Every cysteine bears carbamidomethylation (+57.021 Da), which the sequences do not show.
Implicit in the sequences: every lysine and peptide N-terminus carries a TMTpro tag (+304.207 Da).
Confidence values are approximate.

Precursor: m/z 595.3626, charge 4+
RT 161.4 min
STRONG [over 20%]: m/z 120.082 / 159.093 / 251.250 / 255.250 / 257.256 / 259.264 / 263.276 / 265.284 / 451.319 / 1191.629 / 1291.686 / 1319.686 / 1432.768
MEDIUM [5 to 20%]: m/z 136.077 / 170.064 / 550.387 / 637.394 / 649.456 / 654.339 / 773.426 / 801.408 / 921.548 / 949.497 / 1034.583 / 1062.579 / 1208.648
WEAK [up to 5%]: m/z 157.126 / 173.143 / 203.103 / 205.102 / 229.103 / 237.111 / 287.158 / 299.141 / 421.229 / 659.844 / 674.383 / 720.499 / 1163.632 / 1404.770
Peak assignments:
451.319	y1
550.387	y2
649.456	y3
674.383	b3-17
720.499	y4
773.426	b11^2
949.497	b6
1034.583	a7
1062.579	b7
1163.632	a8
1191.629	b8
1291.686	a9
1319.686	b9
1404.770	a10
1432.768	b10
Peptide call: RETSGNLEQLLLAVVK
Assignment confidence: 0.99
Calculated monoisotopic mass: 2377.4190 Da
Share of listed intensity explained: 27%
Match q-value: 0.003
Stretches of unproven order: R1-N6

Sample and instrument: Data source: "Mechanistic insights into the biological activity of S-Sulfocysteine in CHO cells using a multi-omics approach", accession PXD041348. The sample analysed here came from Cricetulus griseus. Sample conditions: run type: fraction series; strain: CHO-K1 GS; material: cells; extract: tryptic peptides, high pH reversed-phase fraction; fraction: fraction 4. Proteins were digested with trypsin. The peptides were measured on timsTOF Pro.